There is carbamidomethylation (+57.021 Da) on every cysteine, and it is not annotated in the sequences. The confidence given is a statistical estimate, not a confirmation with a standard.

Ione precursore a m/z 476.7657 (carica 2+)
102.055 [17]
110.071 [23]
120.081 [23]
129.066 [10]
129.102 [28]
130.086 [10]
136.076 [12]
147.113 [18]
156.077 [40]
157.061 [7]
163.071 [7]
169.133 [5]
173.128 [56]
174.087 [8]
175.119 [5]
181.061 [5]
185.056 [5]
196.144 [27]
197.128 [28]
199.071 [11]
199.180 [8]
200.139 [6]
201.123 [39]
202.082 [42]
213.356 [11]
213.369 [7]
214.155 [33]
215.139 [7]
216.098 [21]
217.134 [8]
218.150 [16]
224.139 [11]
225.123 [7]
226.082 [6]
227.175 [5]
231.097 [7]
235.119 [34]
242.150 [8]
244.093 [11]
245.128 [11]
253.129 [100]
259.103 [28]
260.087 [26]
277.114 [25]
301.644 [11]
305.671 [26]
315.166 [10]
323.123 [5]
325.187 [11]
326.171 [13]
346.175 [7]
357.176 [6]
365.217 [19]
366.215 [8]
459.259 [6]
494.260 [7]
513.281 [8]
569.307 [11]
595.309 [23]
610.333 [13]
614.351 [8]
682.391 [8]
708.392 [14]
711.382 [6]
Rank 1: QITPFLPH 0.99
Error: -1.0 ppm
Intensity explained: 38%
Bond coverage: 6 of 7
Taxon: Xenopus laevis
Termini: one end was not made by the enzyme
Labelled peaks:
y(1): 156.077
y(2): 253.129
y(3): 366.215
y(4): 513.281
y(5): 610.333
y(5)++: 305.671
y(6): 711.382
b(2): 242.150
y(2)-H2O: 235.119
b(2)-H2O: 224.139
b(2)-NH3: 225.123
b(3)-H2O: 325.187
b(3)-NH3: 326.171
b(5)-H2O: 569.307
b(6)-H2O: 682.391
a(2): 214.155
int(TPF): 346.175
int(ITPF): 459.259
imm H: 110.071
imm F: 120.081

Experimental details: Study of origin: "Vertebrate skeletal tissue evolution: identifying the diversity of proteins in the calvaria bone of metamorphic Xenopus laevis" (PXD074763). Species: Xenopus laevis. Recorded for this sample: material: calvaria bone (frontoparietal); time: stage NF60 (metamorphic tadpole). The digestion used trypsin. Peptides were fragmented with HCD and the spectra were recorded on Q Exactive HF-X.